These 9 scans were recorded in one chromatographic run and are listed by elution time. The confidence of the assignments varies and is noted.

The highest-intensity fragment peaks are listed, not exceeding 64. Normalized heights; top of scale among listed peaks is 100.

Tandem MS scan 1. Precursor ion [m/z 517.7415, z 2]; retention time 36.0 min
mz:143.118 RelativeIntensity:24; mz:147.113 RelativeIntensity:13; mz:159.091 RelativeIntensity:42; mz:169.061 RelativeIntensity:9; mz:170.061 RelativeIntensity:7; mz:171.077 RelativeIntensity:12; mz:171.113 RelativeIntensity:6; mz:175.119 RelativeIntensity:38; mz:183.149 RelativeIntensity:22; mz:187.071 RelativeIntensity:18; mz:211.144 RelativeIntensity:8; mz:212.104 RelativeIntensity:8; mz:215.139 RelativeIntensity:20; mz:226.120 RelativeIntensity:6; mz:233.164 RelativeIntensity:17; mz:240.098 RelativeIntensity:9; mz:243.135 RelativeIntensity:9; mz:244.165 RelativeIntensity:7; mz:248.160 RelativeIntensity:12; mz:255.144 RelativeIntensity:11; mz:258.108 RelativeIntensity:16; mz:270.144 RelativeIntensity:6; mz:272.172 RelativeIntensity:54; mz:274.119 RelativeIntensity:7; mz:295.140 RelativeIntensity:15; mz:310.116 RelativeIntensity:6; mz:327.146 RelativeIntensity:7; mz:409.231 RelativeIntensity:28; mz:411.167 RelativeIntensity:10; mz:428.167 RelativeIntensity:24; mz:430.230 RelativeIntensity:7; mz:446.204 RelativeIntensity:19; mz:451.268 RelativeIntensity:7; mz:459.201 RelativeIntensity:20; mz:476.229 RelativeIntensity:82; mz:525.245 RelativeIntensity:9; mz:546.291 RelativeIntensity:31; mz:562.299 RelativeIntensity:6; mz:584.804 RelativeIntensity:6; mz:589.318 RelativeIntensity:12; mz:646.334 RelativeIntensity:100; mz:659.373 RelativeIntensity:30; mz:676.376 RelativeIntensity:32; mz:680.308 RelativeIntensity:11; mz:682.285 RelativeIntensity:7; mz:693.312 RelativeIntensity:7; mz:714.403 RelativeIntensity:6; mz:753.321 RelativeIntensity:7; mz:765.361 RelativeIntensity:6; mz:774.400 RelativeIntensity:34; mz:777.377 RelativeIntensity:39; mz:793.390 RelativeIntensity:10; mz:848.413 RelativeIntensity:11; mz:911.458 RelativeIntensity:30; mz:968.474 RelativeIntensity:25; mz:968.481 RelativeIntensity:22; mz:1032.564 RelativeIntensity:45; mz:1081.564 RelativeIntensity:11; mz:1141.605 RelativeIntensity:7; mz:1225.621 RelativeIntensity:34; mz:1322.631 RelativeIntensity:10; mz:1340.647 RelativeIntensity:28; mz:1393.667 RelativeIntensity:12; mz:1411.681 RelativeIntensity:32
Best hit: EGAMGLP[Oxidation]GMR
Estimated probability: 0.90
Lower-ranked matches: EGAMGLPGM[Oxidation]R (prob. 0.05)
Same sequence; the site is what is uncertain.
Modifications: oxidation on P7; Matched intensity: 29%; Observed mass: 1033.468 Da
Annotation, taking the likeliest candidate:
  175.119 y(1)
  476.229 y(4)
  589.318 y(5)
  646.334 y(6)
  777.377 y(7)
  848.413 y(8)
  187.071 b(2)
  258.108 b(3)
  459.201 y(4)-NH3
  169.061 b(2)-H2O
  240.098 b(3)-H2O

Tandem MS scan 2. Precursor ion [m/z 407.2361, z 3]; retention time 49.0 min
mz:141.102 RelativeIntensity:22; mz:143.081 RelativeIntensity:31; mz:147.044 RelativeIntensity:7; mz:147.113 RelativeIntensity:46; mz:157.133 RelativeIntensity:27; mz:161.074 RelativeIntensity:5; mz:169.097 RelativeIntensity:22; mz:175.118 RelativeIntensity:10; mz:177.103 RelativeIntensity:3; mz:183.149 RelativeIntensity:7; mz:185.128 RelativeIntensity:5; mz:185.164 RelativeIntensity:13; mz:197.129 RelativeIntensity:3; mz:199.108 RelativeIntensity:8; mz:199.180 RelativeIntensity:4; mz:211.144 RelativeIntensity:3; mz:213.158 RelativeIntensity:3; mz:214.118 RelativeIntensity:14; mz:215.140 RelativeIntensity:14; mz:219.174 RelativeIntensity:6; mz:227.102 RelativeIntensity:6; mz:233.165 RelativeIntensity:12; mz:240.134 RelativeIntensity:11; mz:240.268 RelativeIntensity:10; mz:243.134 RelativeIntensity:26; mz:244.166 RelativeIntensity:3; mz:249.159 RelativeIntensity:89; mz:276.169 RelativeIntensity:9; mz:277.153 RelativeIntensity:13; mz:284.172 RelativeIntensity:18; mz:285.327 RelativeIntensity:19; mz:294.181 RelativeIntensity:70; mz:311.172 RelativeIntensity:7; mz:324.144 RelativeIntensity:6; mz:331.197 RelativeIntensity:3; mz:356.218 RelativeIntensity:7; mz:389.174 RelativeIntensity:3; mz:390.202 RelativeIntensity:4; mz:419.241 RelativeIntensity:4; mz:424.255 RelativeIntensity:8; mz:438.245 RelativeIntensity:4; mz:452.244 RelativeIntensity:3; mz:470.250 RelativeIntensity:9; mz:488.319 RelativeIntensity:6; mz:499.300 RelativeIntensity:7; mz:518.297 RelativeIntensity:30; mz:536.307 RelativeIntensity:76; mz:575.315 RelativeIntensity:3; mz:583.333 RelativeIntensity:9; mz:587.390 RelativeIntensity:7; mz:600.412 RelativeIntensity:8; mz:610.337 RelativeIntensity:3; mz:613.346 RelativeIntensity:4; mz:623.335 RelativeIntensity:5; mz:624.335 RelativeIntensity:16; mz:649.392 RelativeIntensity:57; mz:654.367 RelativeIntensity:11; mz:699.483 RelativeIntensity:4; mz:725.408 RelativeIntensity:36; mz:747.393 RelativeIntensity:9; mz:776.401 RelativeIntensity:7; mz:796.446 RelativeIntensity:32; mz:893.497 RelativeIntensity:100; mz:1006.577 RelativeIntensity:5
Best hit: AAALPAAALWHK
Estimated probability: 0.99
Modifications: none; Matched intensity: 33%; Observed mass: 1218.686 Da
Annotation:
  147.113 y(1)
  284.172 y(2)
  470.250 y(3)
  583.333 y(4)
  654.367 y(5)
  725.408 y(6)
  796.446 y(7)
  893.497 y(8)
  1006.577 y(9)
  143.081 b(2)
  214.118 b(3)
  424.255 b(5)
  240.134 PAA internal
  311.172 PAAA internal
  610.337 PAAALW internal

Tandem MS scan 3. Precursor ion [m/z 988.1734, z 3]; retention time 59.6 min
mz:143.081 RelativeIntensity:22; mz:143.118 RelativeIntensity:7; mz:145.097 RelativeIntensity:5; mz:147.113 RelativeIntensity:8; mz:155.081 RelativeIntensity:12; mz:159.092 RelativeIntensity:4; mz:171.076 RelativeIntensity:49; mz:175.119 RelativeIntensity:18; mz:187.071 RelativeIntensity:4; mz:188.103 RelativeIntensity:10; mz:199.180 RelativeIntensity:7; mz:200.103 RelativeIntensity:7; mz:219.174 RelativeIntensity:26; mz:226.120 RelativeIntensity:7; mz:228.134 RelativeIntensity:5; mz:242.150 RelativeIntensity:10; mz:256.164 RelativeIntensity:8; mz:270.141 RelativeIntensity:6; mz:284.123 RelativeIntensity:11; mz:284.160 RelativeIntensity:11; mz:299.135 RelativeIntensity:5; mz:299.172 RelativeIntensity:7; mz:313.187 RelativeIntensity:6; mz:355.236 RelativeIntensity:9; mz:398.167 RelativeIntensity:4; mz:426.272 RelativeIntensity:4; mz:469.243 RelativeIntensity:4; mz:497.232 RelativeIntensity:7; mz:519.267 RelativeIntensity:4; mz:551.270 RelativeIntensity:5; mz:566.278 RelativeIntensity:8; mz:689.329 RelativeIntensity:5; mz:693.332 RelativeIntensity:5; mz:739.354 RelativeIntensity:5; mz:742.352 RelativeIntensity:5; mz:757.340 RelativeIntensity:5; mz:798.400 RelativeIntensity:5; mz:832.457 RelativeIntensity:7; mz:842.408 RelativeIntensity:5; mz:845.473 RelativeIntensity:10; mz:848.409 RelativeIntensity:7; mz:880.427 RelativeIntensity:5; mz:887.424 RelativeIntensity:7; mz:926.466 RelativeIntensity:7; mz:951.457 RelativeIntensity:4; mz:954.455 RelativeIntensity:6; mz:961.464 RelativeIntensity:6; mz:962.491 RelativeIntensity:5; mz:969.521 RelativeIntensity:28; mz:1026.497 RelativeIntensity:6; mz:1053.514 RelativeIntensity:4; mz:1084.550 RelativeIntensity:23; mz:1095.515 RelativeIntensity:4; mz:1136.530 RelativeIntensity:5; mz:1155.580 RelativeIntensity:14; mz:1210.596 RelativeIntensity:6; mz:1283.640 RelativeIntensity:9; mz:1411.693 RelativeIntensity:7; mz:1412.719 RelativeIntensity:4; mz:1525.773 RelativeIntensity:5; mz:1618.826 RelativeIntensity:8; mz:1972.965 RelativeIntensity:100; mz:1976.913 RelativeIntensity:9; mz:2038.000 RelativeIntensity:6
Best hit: ILQAVQAAEDAAGQALQ[Deamidated]QADHTWATVVR
Estimated probability: 0.30
Lower-ranked matches: ILQAVQ[Deamidated]AAEDAAGQALQQADHTWATVVR (prob. 0.25); ILQAVQAAEDAAGQ[Deamidated]ALQQADHTWATVVR (prob. 0.20); ILQAVQAAEDAAGQALQQADHTWATVVR at M+1 (prob. 0.05)
Observed mass: 2961.498 Da
Annotation, taking the likeliest candidate:
  175.119 y(1)
  832.457 y(7)
  969.521 y(8)
  1084.550 y(9)
  1155.580 y(10)
  1283.640 y(11)
  1412.719 y(12)
  1525.773 y(13)
  962.491 y(18)(2+)
  355.236 b(3)
  426.272 b(4)
  1210.596 y(23)-H2O(2+)
  199.180 a(2)
  200.103 AAG internal
  299.172 QAV internal
  313.187 LQA internal
  159.092 imm W

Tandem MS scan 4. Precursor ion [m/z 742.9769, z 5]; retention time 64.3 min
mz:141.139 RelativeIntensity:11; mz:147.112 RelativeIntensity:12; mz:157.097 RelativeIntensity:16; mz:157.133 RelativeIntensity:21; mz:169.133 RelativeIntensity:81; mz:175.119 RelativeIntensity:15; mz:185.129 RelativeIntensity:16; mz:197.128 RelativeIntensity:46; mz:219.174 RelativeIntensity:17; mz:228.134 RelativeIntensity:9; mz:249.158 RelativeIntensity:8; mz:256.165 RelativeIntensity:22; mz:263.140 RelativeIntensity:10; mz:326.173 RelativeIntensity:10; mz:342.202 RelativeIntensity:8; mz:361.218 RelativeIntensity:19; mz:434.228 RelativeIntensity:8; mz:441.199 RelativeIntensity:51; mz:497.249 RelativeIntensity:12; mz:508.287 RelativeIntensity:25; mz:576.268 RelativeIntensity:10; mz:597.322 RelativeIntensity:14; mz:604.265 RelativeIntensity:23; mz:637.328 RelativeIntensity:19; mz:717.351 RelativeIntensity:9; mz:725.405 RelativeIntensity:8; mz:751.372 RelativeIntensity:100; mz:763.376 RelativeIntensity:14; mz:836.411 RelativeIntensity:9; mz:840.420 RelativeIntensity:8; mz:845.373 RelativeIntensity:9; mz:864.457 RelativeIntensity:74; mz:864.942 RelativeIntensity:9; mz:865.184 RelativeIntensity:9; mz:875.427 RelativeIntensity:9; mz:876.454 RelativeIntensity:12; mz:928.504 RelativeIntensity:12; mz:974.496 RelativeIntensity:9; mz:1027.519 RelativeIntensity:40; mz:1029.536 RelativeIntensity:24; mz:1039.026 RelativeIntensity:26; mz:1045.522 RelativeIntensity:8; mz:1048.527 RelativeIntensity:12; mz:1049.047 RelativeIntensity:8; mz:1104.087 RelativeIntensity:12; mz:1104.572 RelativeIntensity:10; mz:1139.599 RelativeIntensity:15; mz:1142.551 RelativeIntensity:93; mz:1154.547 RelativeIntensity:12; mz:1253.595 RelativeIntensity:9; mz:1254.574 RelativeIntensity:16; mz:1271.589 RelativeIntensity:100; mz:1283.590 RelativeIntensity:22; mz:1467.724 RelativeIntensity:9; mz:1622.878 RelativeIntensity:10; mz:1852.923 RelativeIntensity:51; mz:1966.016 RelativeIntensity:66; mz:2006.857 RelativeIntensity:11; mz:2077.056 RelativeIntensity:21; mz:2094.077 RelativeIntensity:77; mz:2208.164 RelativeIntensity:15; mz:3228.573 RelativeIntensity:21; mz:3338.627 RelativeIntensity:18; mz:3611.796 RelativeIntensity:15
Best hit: no confident match
Observed mass: 3709.848 Da

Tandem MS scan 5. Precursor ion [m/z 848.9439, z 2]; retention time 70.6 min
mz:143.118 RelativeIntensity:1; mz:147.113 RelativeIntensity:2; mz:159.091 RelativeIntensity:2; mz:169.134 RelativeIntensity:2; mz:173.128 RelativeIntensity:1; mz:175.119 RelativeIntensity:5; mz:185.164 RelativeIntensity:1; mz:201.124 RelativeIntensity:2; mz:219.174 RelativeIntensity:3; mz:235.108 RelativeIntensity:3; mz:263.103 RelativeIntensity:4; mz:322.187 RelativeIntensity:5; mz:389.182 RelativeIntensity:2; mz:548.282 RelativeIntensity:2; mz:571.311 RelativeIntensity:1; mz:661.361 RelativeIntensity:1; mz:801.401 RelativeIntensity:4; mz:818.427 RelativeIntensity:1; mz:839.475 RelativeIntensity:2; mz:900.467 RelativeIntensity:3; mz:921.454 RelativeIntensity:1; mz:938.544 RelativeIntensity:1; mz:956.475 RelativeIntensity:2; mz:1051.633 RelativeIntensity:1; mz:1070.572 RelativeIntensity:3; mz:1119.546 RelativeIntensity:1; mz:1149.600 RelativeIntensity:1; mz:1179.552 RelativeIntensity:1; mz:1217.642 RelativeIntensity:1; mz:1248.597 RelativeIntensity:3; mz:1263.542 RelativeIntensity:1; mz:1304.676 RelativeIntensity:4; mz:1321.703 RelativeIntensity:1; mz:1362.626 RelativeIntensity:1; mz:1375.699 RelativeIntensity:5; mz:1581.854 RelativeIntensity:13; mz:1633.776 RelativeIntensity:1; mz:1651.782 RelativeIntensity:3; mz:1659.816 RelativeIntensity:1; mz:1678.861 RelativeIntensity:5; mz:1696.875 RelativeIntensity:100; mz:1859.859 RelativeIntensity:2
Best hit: DFISFGLVGGRPEFR
Estimated probability: 0.99
Modifications: none; Matched intensity: 78%; Observed mass: 1695.873 Da
Annotation:
  175.119 y(1)
  322.187 y(2)
  548.282 y(4)
  818.427 y(7)
  1321.703 y(12)
  661.361 y(12)(2+)
  1581.854 y(14)
  263.103 b(2)
  1149.600 b(11)
  1375.699 b(13)
  801.401 y(7)-NH3
  900.467 y(8)-NH3
  1070.572 y(10)-NH3
  1217.642 y(11)-NH3
  1304.676 y(12)-NH3
  235.108 a(2)
  1696.875 prec

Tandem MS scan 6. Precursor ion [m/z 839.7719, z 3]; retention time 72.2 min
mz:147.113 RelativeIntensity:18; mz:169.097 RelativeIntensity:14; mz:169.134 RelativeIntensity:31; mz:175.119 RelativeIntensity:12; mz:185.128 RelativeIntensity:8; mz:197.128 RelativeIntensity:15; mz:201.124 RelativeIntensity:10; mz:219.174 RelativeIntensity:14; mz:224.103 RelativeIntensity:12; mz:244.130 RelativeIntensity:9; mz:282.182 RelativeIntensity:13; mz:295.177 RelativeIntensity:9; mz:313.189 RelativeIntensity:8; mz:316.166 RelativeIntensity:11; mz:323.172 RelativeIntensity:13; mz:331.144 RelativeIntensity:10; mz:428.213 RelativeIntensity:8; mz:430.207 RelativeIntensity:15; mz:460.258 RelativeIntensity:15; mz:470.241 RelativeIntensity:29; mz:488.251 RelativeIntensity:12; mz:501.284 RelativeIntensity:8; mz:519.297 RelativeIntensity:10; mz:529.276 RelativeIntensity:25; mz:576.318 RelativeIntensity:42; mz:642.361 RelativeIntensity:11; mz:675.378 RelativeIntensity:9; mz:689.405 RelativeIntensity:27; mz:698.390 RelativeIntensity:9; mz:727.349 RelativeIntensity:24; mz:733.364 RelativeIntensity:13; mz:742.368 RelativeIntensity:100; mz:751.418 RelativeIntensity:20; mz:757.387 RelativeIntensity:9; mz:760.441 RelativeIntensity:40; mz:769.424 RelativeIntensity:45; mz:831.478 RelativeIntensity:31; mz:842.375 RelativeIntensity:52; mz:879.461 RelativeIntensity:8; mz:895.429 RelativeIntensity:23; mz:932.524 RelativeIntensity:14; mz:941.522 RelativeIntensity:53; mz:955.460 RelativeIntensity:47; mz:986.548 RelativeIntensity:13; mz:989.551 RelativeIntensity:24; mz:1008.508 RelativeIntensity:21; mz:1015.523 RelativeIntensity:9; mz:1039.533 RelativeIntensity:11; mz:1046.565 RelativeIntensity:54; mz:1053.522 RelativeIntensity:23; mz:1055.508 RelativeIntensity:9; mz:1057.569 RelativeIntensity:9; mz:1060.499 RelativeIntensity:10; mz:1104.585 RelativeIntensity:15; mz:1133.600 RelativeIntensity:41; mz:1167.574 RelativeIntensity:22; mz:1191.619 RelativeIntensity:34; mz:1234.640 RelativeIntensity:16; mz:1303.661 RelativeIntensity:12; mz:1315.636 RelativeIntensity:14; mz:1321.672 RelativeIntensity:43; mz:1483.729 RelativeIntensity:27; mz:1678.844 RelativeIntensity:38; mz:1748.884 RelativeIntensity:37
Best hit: GPSVFPLAPSSK[Formyl]STSGGTAALGC[Carbamidomethyl]LVK
Estimated probability: 0.90
Modifications: formylation on K12 and carbamidomethylation on C23; Matched intensity: 47%; Observed mass: 2516.294 Da
Annotation:
  147.113 y(1)
  519.297 y(4)
  576.318 y(5)
  689.405 y(6)
  760.441 y(7)
  831.478 y(8)
  932.524 y(9)
  989.551 y(10)
  1046.565 y(11)
  1133.600 y(12)
  1234.640 y(13)
  1321.672 y(14)
  1748.884 y(18)
  1015.523 y(21)(2+)
  488.251 b(5)
  698.390 b(7)
  769.424 b(8)
  501.284 y(4)-H2O
  1303.661 y(14)-H2O
  224.103 b(3)-H2O
  323.172 b(4)-H2O
  470.241 b(5)-H2O
  751.418 b(8)-H2O
  460.258 a(5)
  169.097 AP internal
  185.128 LA internal
  244.130 SK[Formyl] internal
  282.182 PLA internal
  313.189 AALG internal
  331.144 LGC[Carbamidomethyl] internal
  428.213 PSSK[Formyl] internal

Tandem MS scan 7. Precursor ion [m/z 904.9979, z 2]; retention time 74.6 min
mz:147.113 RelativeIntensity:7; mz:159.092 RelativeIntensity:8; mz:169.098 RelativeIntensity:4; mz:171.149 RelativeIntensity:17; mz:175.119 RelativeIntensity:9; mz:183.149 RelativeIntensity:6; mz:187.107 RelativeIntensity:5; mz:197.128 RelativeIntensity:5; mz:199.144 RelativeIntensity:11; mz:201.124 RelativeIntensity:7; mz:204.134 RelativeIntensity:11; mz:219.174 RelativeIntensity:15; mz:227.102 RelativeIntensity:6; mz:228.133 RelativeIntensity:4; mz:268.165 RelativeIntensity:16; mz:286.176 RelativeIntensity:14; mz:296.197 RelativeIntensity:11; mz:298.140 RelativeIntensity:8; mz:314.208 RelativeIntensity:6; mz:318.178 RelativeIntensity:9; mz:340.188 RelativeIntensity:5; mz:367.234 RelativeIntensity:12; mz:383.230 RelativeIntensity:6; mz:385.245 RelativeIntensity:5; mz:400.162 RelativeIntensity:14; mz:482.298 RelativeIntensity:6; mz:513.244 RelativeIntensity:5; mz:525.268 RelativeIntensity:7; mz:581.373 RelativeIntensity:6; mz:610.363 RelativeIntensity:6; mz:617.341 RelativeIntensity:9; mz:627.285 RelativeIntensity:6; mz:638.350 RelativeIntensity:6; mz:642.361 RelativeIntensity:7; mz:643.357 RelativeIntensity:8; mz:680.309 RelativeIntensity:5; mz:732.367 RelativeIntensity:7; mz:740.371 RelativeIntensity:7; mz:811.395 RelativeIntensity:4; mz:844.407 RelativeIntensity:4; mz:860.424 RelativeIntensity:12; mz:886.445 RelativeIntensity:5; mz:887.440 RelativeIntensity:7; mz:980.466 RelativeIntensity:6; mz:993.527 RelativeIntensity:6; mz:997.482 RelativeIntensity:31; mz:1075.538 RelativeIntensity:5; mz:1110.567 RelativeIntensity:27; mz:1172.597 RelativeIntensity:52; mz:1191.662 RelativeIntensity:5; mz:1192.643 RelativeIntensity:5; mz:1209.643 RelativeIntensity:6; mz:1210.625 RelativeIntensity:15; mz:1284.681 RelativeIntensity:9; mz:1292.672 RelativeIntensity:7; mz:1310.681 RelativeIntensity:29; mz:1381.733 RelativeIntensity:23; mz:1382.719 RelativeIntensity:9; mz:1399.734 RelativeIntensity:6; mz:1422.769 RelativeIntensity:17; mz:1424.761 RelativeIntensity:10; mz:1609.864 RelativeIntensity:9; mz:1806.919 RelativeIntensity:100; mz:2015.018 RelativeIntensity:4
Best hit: VVSVLTVLHQDWLNGK at M+1
Estimated probability: 0.55
Observed mass: 1807.981 Da (M+1 peak)
Annotation:
  147.113 y(1)
  204.134 y(2)
  318.178 y(3)
  617.341 y(5)
  732.367 y(6)
  860.424 y(7)
  997.482 y(8)
  1110.567 y(9)
  1209.643 y(10)
  1310.681 y(11)
  1609.864 y(14)
  199.144 b(2)
  286.176 b(3)
  385.245 b(4)
  1191.662 b(11)
  187.107 y(2)-NH3
  980.466 y(8)-NH3
  1292.672 y(11)-H2O
  268.165 b(3)-H2O
  367.234 b(4)-H2O
  171.149 a(2)
  296.197 VLT-H2O internal
  314.208 VLT internal
  159.092 imm W

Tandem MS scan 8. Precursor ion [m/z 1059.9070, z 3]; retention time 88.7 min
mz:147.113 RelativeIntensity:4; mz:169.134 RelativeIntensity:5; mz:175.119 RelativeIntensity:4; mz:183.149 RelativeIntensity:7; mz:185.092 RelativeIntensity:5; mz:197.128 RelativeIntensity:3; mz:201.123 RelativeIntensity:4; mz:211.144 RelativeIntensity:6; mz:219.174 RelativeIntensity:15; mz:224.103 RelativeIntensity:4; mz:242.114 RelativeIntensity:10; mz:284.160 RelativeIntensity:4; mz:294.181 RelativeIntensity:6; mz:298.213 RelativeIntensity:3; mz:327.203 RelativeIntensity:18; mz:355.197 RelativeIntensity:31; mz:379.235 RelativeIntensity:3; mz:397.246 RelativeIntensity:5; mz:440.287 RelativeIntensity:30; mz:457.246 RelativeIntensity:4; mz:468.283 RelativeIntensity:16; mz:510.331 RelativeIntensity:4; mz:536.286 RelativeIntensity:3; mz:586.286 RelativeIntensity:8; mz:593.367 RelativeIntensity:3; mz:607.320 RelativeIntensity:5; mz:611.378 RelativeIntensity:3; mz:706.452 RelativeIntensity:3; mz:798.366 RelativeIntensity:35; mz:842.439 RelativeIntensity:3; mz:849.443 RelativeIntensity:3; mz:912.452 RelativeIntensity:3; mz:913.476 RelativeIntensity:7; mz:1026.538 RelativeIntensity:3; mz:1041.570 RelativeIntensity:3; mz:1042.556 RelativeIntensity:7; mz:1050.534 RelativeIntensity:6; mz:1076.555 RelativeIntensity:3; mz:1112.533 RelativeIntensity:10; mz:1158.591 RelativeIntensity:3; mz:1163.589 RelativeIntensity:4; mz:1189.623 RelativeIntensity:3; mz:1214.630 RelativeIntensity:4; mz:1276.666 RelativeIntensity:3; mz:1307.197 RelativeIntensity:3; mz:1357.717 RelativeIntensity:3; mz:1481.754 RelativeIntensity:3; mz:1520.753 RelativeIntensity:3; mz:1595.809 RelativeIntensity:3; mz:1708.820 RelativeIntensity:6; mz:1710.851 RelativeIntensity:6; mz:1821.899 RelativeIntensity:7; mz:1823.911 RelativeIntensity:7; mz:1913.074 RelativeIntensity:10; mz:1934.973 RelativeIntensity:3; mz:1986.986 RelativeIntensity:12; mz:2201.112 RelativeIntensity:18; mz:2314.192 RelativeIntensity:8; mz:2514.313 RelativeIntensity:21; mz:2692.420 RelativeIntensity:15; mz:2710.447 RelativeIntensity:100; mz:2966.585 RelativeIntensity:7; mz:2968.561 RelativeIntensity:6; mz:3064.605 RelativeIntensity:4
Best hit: LPSGLPVSLLTLYLDNNK[Methyl]ISNIPDEYFK
Estimated probability: 0.85
Modifications: methylation on K18; Matched intensity: 76%; Observed mass: 3176.699 Da
Annotation:
  147.113 y(1)
  294.181 y(2)
  457.246 y(3)
  586.286 y(4)
  798.366 y(6)
  1112.533 y(9)
  1481.754 y(12)
  1595.809 y(13)
  1710.851 y(14)
  1823.911 y(15)
  912.452 y(15)(2+)
  1986.986 y(16)
  1050.534 y(17)(2+)
  2201.112 y(18)
  2314.192 y(19)
  2514.313 y(21)
  1307.197 y(22)(2+)
  2710.447 y(23)
  3064.605 y(27)
  211.144 b(2)
  355.197 b(4)
  468.283 b(5)
  2692.420 y(23)-H2O
  183.149 a(2)
  327.203 a(4)
  440.287 a(5)
  169.134 PV-CO internal
  185.092 PS internal
  197.128 PV internal
  201.123 SL internal
  224.103 PSG-H2O internal
  242.114 PSG internal
  284.160 PVS internal
  397.246 LPVS internal
  510.331 PVSLL internal
  611.378 PVSLLT internal

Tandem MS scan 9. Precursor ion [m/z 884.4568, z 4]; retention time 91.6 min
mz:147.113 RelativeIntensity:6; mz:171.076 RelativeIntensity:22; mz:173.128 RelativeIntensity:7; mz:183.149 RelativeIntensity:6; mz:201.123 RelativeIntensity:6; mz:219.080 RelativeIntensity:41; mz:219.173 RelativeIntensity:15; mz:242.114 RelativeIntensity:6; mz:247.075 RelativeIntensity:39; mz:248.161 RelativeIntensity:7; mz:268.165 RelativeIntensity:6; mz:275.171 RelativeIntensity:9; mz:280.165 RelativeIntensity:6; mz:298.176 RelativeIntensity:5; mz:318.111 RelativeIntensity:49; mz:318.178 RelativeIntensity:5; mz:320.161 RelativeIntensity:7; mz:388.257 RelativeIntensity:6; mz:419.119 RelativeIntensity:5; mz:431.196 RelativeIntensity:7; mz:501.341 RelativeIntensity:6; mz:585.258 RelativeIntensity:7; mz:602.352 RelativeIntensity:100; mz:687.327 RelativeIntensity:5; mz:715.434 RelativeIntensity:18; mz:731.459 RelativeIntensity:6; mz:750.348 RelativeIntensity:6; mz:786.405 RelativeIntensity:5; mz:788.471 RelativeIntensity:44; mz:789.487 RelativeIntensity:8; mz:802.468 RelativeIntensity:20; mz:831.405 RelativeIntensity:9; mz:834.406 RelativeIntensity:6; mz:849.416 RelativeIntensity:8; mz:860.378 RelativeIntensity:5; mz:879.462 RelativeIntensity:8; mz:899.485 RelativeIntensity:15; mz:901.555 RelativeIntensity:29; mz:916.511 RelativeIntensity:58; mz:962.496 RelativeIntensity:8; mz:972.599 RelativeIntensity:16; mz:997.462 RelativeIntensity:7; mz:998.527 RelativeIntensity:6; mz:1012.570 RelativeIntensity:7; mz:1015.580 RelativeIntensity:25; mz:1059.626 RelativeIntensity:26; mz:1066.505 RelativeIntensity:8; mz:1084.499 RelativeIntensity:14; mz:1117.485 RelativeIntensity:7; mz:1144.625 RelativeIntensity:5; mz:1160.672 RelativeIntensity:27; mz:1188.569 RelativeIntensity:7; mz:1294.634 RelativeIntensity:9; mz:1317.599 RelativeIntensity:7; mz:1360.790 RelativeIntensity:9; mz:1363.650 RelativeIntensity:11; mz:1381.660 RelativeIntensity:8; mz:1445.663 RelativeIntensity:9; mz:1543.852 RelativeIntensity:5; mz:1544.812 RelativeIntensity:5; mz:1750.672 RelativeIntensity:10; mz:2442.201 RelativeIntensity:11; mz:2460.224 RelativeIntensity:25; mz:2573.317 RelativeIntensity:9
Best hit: DMALTAFVLISLQEAK[Methyl]DIC[Carbamidomethyl]EEQVNSLPGSITK
Estimated probability: 0.25
Observed mass: 3533.798 Da
Annotation:
  147.113 y(1)
  248.161 y(2)
  602.352 y(6)
  715.434 y(7)
  802.468 y(8)
  916.511 y(9)
  1015.580 y(10)
  2460.224 y(22)
  2573.317 y(23)
  247.075 b(2)
  318.111 b(3)
  431.196 b(4)
  750.348 b(7)
  849.416 b(8)
  962.496 b(9)
  899.485 y(9)-NH3
  2442.201 y(22)-H2O
  831.405 b(8)-H2O
  219.080 a(2)
  173.128 IS-CO internal
  201.123 IS internal
  242.114 PGS internal
  268.165 LPG internal
  280.165 SLP-H2O internal
  298.176 SLP internal
  318.178 AFV internal
  320.161 TAF internal

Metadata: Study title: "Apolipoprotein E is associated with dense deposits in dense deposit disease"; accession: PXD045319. Taxonomy: Homo sapiens. Conditions of this sample: material: laser-microdissected glomeruli (FFPE kidney biopsy); clinical group: dense deposit disease. The proteins underwent trypsin digestion.